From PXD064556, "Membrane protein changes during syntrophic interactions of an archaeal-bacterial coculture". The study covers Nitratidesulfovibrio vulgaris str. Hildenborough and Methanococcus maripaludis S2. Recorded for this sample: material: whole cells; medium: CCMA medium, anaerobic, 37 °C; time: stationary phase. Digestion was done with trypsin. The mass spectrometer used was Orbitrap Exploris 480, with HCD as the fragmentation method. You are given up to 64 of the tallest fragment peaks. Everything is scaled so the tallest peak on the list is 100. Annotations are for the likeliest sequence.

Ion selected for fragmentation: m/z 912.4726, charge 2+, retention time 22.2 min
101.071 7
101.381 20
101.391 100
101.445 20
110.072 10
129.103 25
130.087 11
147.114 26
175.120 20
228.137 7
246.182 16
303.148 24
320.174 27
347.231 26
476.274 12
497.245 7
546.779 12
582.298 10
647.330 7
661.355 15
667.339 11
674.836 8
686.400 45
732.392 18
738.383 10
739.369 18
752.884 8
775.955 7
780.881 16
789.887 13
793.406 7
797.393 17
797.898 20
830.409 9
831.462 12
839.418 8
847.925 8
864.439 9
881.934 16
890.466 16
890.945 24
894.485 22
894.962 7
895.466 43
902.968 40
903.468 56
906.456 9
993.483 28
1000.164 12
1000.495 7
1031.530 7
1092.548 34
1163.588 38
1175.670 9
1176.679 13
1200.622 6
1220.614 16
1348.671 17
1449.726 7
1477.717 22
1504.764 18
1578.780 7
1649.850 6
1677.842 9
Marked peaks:
903.468  prec-H2O^2
1163.588  b10
1092.548  b9
993.483  b8
320.174  b2
147.114  y1
347.231  y3
129.103  y1-H2O
303.148  b2-NH3
1477.717  b13
732.392  y7
1504.764  y14
739.369  b13^2
1348.671  b12
246.182  y2
1220.614  b11
780.881  b14-H2O^2
661.355  y6
789.887  b14^2
476.274  y4
546.779  b9^2
831.462  y8
130.087  y1-NH3
582.298  b10^2
864.439  b7
1677.842  b15
830.409  b15-H2O^2
839.418  b15^2
752.884  y14^2
674.836  b12^2
793.406  b6
1031.530  y10
497.245  b8^2
228.137  internal VAG
1449.726  a13
1578.780  b14
101.071  imm Q
Rank 1: YRPQTFAEVAGQETVK, probability 0.99
Chemical formula: C81H126N22O26
Calculated mass: 1822.9214 Da
Precursor error: +5.1 ppm
Bonds covered: 11 of 15
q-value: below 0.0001
From protein: DNA polymerase III subunit gamma/tau (dnaX, Q725L5)
Protein positions: 10-25
Measured neutral mass: 1822.931 Da